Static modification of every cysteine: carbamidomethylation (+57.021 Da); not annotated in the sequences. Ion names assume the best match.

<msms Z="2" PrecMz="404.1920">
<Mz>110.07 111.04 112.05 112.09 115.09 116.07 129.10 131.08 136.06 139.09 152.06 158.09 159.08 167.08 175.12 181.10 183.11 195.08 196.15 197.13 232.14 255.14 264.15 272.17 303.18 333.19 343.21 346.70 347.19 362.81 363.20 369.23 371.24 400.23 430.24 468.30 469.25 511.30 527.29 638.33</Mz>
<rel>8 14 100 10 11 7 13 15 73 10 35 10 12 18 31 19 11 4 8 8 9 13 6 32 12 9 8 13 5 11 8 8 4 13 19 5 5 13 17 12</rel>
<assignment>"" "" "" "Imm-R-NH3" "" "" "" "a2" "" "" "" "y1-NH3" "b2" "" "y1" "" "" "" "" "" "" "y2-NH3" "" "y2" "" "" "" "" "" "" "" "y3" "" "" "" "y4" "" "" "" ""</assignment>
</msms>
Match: AST(ph)VPPR (80%) / AS(ph)TVPPR (15%)
Same sequence; the site is what is uncertain.
Source protein: F-box domain-containing protein (NCU08403, Q7SC50)
Precursor neutral mass: 806.369 Da

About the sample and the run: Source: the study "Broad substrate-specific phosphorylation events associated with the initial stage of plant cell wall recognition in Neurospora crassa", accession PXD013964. This sample is of Neurospora crassa origin. Proteins were proteolysed with trypsin. MS instrument: Q Exactive.